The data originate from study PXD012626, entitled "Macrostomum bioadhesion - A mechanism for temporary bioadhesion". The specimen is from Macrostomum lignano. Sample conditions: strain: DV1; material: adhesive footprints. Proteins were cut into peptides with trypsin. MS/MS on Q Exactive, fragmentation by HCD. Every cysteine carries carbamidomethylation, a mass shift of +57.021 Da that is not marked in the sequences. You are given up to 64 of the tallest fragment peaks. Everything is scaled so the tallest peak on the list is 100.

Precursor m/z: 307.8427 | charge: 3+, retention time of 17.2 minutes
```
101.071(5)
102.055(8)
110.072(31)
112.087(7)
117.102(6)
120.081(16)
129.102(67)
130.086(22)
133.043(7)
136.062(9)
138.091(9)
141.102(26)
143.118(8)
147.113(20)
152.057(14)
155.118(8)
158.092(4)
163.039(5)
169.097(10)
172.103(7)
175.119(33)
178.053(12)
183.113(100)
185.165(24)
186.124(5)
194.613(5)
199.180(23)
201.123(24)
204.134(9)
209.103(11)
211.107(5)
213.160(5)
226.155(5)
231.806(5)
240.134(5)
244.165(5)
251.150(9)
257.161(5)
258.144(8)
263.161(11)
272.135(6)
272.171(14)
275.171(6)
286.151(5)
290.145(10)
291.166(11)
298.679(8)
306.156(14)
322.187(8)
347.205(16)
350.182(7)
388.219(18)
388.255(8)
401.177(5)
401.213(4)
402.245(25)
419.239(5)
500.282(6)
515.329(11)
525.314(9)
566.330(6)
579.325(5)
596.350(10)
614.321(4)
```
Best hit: EVPAHLQK
Certainty: 99%
Molecular formula: C41H68N12O12
Calculated mass: 920.5080 Da
Error: -1.8 ppm
Bonds covered: 6 of 7
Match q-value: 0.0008
Neutral mass: 920.506 Da
Labelled peaks:
```
101.071(5) = Q immonium
102.055(8) = a1
110.072(31) = H immonium
112.087(7) = none
117.102(6) = none
120.081(16) = none
129.102(67) = y1-18
130.086(22) = y1-17
133.043(7) = none
136.062(9) = none
138.091(9) = y2^2
141.102(26) = none
143.118(8) = none
147.113(20) = y1
152.057(14) = none
155.118(8) = none
158.092(4) = none
163.039(5) = none
169.097(10) = none
172.103(7) = none
175.119(33) = none
178.053(12) = none
183.113(100) = none
185.165(24) = none
186.124(5) = none
194.613(5) = none
199.180(23) = none
201.123(24) = a2
204.134(9) = none
209.103(11) = none
211.107(5) = b2-18
213.160(5) = none
226.155(5) = none
231.806(5) = y6^3
240.134(5) = none
244.165(5) = none
251.150(9) = none
257.161(5) = y2-18
258.144(8) = y2-17
263.161(11) = y4^2
272.135(6) = none
272.171(14) = none
275.171(6) = y2
286.151(5) = none
290.145(10) = none
291.166(11) = none
298.679(8) = y5^2
306.156(14) = PAH internal
322.187(8) = AHL internal
347.205(16) = y6^2
350.182(7) = none
388.219(18) = none
388.255(8) = y3
401.177(5) = none
401.213(4) = none
402.245(25) = none
419.239(5) = PAHL internal
500.282(6) = none
515.329(11) = none
525.314(9) = y4
566.330(6) = none
579.325(5) = y5-17
596.350(10) = y5
614.321(4) = none
```